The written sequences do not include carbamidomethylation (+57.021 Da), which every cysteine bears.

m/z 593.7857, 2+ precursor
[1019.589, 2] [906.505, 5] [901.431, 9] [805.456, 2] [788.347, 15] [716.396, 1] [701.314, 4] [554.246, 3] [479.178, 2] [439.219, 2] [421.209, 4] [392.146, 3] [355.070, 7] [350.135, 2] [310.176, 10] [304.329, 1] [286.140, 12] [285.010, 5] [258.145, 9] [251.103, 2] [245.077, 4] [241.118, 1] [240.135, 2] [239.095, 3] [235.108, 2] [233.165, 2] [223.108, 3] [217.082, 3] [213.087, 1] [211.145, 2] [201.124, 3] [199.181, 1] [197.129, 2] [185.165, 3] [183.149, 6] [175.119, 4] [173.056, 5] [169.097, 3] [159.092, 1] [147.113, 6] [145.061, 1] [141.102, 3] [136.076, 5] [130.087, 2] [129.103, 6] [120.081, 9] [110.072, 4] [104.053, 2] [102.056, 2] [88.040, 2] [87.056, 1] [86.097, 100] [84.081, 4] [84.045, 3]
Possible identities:
1. DGLLSFDEYK (0.99)
Modifications: none | Theoretical neutral mass: 1185.5554 Da | Share of listed intensity explained: 77% | Neutral mass: 1185.557 Da
Assignments: 84.045 = Imm-E-H2O, 84.081 = Imm-K-NH3, 86.097 = Imm-L/I, 88.040 = a1, 102.056 = Imm-E, 120.081 = Imm-F, 129.103 = y1-H2O, 130.087 = y1-NH3, 136.076 = Imm-Y, 145.061 = a2, 147.113 = y1, 173.056 = b2, 201.124 = internal LS, 217.082 = internal DE-CO, 235.108 = internal SF, 245.077 = internal DE, 258.145 = a3, 286.140 = b3, 310.176 = y2, 350.135 = internal SFD, 392.146 = internal FDE, 421.209 = y3-H2O, 439.219 = y3, 479.178 = internal SFDE, 554.246 = y4, 701.314 = y5, 788.347 = y6, 901.431 = y7

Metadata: Digestion: trypsin. Note that the instrument was Q Exactive.